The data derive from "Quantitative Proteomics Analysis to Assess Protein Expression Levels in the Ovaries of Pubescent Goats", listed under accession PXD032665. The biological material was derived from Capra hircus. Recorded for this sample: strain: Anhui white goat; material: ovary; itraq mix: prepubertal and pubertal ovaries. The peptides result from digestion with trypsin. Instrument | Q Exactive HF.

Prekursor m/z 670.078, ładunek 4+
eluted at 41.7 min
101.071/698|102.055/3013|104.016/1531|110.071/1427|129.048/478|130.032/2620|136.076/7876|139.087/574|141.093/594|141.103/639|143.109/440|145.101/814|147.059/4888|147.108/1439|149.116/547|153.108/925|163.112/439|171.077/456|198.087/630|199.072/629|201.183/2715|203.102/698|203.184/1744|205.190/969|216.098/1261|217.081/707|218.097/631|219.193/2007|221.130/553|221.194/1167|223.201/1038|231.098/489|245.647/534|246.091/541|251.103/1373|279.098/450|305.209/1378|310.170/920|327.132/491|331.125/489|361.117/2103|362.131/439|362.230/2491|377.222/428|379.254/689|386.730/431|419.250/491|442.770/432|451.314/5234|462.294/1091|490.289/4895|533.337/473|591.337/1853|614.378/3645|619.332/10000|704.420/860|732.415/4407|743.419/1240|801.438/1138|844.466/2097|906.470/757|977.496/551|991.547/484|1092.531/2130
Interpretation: (itraq8)-GQELC(pam)ADYSENTFTEYK(itraq8)
Estimated probability: 75%
Measured neutral mass: 2676.283 Da
Ion assignments: 619.332 (b3), 136.076 (Imm-Y), 451.314 (y1), 490.289 (b2), 732.415 (b4), 614.378 (y2), 102.055 (Imm-E), 362.230 (b1), 1092.531 (b7), 361.117 (internal-C(pam)AD), 844.466 (y4), 591.337 (a3), 305.209 (intact tag), 251.103 (internal-YS), 216.098 (internal-NT), 743.419 (y3), 462.294 (a2), 704.420 (a4), 217.081 (internal-SE), 101.071 (Imm-Q), 203.102 (internal-TE-CO), 198.087 (internal-NT-H2O), 199.072 (internal-SE-H2O), 977.496 (b6), 246.091 (internal-C(pam)A), 231.098 (internal-TE), 331.125 (internal-SEN), 279.098 (internal-DY)